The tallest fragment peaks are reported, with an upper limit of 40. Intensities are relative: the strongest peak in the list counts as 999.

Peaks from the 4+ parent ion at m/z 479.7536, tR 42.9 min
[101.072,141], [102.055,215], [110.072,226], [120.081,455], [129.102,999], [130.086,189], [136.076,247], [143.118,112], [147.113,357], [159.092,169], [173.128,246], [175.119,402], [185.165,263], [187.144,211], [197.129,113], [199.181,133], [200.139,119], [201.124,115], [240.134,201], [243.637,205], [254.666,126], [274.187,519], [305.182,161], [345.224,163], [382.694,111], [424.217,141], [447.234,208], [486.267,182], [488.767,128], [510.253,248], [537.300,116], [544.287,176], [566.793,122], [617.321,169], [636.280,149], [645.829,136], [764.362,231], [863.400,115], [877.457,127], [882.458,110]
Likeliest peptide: QKPSLEEQVIKESDASK
Certainty: 90%
Formula: C81H138N22O31
Calculated monoisotopic mass: 1914.9898 Da
Mass error: -2.4 ppm
Backbone bonds with an ion: 7 of 16
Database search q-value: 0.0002
Protein: Kinectin (Ktn1, Q61595)
Protein positions: 121-137
Observed mass: 1914.985 Da
Ion assignments: 101.072 a_1; 102.055 immonium E; 120.081 b_2-H2O^2; 129.102 y_1-H2O; 130.086 y_1-NH3; 147.113 y_1; 240.134 b_2-NH3; 305.182 y_3; 382.694 y_7^2; 424.217 b_4-NH3; 488.767 y_9^2; 537.300 b_5-NH3; 544.287 y_10-NH3^2; 617.321 y_11^2; 636.280 y_6; 877.457 y_8

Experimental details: Species of origin: Mus musculus. Streptavidin pull-down with biotinylated peptides, short SDS-PAGE run, in-gel reduction/alkylation and trypsin digestion; nanoLC C18 60 min gradient, Q Exactive Plus DDA top20; Proteome Discoverer label-free quantification. Recorded for this sample: strain: E14 mouse embryonic stem cells; material: cell lysate; genotype: stable expression of human PADI4; extract: cyclic peptide pull-down. enzyme=trypsin. How were the ions fragmented? By HCD.